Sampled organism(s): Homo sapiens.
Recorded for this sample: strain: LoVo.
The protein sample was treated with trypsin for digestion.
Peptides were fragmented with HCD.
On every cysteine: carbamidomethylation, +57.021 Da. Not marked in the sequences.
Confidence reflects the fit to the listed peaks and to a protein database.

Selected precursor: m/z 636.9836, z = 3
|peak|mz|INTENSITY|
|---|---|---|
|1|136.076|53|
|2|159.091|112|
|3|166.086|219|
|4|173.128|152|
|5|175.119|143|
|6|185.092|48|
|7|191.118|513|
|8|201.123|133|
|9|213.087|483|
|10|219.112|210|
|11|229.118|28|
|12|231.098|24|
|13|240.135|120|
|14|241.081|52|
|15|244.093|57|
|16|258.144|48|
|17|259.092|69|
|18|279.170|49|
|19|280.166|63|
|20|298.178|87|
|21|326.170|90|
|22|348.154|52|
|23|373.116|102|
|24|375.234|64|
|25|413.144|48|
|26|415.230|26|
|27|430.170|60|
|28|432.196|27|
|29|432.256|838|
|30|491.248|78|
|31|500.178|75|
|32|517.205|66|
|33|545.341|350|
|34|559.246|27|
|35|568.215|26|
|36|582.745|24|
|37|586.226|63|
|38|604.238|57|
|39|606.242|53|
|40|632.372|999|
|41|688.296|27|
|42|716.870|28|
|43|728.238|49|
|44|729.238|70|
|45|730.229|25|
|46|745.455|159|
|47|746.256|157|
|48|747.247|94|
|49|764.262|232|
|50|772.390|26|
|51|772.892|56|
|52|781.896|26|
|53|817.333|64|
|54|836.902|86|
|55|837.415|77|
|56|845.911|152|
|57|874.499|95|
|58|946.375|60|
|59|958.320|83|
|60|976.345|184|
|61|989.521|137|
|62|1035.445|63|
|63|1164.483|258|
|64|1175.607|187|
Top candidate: AFEEEKWDEISIGSLR - 0.99
Modified residues: none | Theoretical neutral mass: 1907.9265 Da | Explained intensity: 63% | Residues the ladder does not order: A1-F2, S14-L15
Matched peaks: 175.119 = y1; 375.234 = y3; 432.256 = y4; 545.341 = y5; 632.372 = y6; 745.455 = y7; 874.499 = y8; 989.521 = y9; 1175.607 = y10; 716.870 = y12(2+); 845.911 = y14(2+); 219.112 = b2; 348.154 = b3; 606.242 = b5; 1035.445 = b8; 1164.483 = b9; 582.745 = b9(2+); 415.230 = y4-NH3; 772.390 = y13-H2O(2+); 836.902 = y14-H2O(2+); 191.118 = a2; 173.128 = int. IS-CO; 201.123 = int. IS; 231.098 = int. EE-CO; 240.135 = int. EK-H2O; 241.081 = int. EE-H2O; 258.144 = int. EK; 259.092 = int. EE; 159.091 = Imm-W